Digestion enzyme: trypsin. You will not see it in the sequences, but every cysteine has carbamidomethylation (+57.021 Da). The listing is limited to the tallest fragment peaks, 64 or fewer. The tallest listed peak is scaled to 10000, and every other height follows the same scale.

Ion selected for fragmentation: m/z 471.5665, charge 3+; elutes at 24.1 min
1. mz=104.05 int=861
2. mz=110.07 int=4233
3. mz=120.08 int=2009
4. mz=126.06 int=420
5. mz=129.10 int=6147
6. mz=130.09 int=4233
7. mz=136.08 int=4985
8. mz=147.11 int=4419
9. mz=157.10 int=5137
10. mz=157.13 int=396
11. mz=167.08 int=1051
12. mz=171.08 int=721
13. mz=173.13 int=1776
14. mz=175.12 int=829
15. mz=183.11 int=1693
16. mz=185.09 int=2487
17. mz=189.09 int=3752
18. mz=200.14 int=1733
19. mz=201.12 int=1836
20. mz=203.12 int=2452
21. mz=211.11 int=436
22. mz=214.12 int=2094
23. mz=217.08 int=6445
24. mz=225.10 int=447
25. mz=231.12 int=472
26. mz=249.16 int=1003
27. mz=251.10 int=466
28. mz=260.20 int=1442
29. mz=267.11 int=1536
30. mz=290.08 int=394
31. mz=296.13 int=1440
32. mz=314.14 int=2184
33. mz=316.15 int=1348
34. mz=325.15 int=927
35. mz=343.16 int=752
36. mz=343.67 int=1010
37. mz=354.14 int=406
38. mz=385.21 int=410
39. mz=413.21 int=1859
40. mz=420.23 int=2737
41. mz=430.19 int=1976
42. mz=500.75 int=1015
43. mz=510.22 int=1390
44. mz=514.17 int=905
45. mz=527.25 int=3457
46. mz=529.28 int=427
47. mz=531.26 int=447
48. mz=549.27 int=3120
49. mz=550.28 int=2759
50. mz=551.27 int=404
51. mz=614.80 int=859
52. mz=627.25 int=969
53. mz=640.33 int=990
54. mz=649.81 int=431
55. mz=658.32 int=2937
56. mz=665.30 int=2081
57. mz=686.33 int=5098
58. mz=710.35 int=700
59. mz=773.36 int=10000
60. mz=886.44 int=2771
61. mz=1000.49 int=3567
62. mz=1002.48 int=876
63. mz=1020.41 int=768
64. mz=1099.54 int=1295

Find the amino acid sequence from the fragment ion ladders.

For precursor m/z 471.5665 and charge 3+: neutral mass 1411.678 Da.

y series, C-terminal end first, starting from the mass of water plus a proton (19.018):
y1 147.11: +128.09 = K
y2 260.20: +113.09 = L/I
y3 420.23: +160.03 = C(+57.02)
y4 549.27: +129.04 = E
y5 686.33: +137.06 = H
y6 773.36: +87.03 = S
y7 886.44: +113.08 = L/I
y8 1000.49: +114.05 = N
The whole peptide (MH+) lies 412.19 above the last y ion, matching a gap, not read here

We read the b series from the N-terminus, starting from a proton (1.007):
b2 185.09: +184.08 = a gap, perhaps P + S
b3 314.14: +129.05 = E
b4 413.21: +99.07 = V
b5 527.25: +114.04 = N
b6 640.33: +113.08 = L/I

So far the sequence reads [184.08]EVNLSHECLK, with masses in place of the unread parts. L is written for L/I.

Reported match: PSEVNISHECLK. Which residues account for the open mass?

PS weighs 184.085, for the gap of 184.08.
Peptide mass: 1411.677 Da (calculated).

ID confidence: confident
Peak annotations: 110.07 (Imm-H), 129.10 (y1-H2O), 130.09 (y1-NH3), 147.11 (y1), 157.10 (a2), 167.08 (b2-H2O), 173.13 (int. IS-CO), 183.11 (int. IS-H2O), 185.09 (b2), 189.09 (int. SE-CO), 201.12 (int. IS), 214.12 (int. VN), 217.08 (int. SE), 225.10 (int. SH), 260.20 (y2), 290.08 (int. EC), 296.13 (b3-H2O), 314.14 (b3), 316.15 (int. SEV), 325.15 (int. EVN-H2O), 343.16 (int. EVN), 343.67 (y5(2+)), 354.14 (int. SHE), 385.21 (a4), 413.21 (b4), 420.23 (y3), 430.19 (int. SEVN), 500.75 (y8(2+)), 510.22 (b5-NH3), 514.17 (int. SHEC), 527.25 (b5), 531.26 (y4-H2O), 549.27 (y4), 550.28 (y9(2+)), 614.80 (y10(2+)), 640.33 (b6), 658.32 (y11(2+)), 686.33 (y5), 773.36 (y6), 886.44 (y7), 1000.49 (y8)